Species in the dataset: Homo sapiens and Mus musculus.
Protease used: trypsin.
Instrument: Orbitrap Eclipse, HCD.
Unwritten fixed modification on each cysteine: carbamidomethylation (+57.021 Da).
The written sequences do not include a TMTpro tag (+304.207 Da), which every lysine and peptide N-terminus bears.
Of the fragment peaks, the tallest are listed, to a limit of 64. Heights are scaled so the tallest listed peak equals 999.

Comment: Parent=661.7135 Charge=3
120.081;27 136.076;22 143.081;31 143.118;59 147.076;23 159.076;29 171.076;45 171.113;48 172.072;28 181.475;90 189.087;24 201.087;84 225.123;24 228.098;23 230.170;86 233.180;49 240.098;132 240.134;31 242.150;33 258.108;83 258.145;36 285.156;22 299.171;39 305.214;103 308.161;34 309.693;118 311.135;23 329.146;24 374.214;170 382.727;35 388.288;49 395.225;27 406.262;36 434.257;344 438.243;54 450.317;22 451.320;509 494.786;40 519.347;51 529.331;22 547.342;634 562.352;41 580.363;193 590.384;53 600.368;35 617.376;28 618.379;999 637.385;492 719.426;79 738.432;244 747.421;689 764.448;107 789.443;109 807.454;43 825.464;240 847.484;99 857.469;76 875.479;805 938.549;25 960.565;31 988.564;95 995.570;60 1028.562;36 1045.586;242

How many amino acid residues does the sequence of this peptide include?
Residue count: 13.

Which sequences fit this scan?
  ELAEQLGLSTGEK [0.99]

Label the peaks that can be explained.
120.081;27 [none] 136.076;22 [none] 143.081;31 [none] 143.118;59 [LG-CO internal] 147.076;23 [none] 159.076;29 [TG internal] 171.076;45 [ST-H2O internal] 171.113;48 [LG internal] 172.072;28 [none] 181.475;90 [none] 189.087;24 [ST internal] 201.087;84 [AE internal] 225.123;24 [none] 228.098;23 [none] 230.170;86 [none] 233.180;49 [none] 240.098;132 [EQ-H2O internal] 240.134;31 [GLS-H2O internal] 242.150;33 [QL internal] 258.108;83 [EQ internal] 258.145;36 [GLS internal] 285.156;22 [none] 299.171;39 [QLG internal] 305.214;103 [cleaved tag] 308.161;34 [none] 309.693;118 [none] 311.135;23 [AEQ-H2O internal] 329.146;24 [AEQ internal] 374.214;170 [none] 382.727;35 [none] 388.288;49 [none] 395.225;27 [none] 406.262;36 [a(1)+] 434.257;344 [b(1)+] 438.243;54 [none] 450.317;22 [none] 451.320;509 [y(1)+] 494.786;40 [none] 519.347;51 [a(2)+] 529.331;22 [b(2)-H2O+] 547.342;634 [b(2)+] 562.352;41 [y(2)-H2O+] 580.363;193 [y(2)+] 590.384;53 [a(3)+] 600.368;35 [b(3)-H2O+] 617.376;28 [none] 618.379;999 [b(3)+] 637.385;492 [y(3)+] 719.426;79 [a(4)+] 738.432;244 [y(4)+] 747.421;689 [b(4)+] 764.448;107 [none] 789.443;109 [none] 807.454;43 [y(5)-H2O+] 825.464;240 [y(5)+] 847.484;99 [a(5)+] 857.469;76 [b(5)-H2O+] 875.479;805 [b(5)+] 938.549;25 [y(6)+] 960.565;31 [a(6)+] 988.564;95 [b(6)+] 995.570;60 [y(7)+] 1028.562;36 [b(7)-NH3+] 1045.586;242 [b(7)+]

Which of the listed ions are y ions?
y1, y2, y3, y4, y5, y6 and y7.

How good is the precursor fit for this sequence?
The m/z should be 661.7133 in theory, so the error is +0.3 ppm.

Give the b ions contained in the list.
b1, b2, b3, b4, b5, b6 and b7.